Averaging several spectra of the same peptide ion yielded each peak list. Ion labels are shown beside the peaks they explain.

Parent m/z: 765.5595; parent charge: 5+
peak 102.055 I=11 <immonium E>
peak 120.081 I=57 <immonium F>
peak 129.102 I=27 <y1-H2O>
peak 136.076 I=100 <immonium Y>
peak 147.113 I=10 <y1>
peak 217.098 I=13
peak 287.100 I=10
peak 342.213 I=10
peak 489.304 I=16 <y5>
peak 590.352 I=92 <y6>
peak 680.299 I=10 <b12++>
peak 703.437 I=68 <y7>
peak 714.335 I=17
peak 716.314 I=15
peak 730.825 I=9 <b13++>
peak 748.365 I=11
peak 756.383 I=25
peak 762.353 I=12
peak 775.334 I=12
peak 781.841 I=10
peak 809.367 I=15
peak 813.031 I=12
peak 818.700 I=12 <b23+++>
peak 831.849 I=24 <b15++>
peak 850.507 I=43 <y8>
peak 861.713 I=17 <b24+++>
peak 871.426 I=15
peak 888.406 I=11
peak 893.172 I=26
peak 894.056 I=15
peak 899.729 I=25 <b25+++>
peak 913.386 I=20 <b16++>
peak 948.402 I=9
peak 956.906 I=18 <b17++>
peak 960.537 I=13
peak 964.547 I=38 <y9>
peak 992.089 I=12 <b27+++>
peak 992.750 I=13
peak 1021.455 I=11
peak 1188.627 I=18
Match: KGN(+0.98)TSLYDHNNNTSDYSKN(+0.98)GAGIENYNFITTAGLK
P(correct): 25%
Other possibilities: KGNTSLYDHN(+0.98)NNTSDYSKN(+0.98)GAGIENYNFITTAGLK - 20%; KGNTSLYDHNNN(+0.98)TSDYSKN(+0.98)GAGIENYNFITTAGLK - 15%; KGNTSLYDHNN(+0.98)NTSDYSKN(+0.98)GAGIENYNFITTAGLK - 15%; something unlisted - 25%

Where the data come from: Organism of origin: Escherichia coli. The fragments were produced by HCD.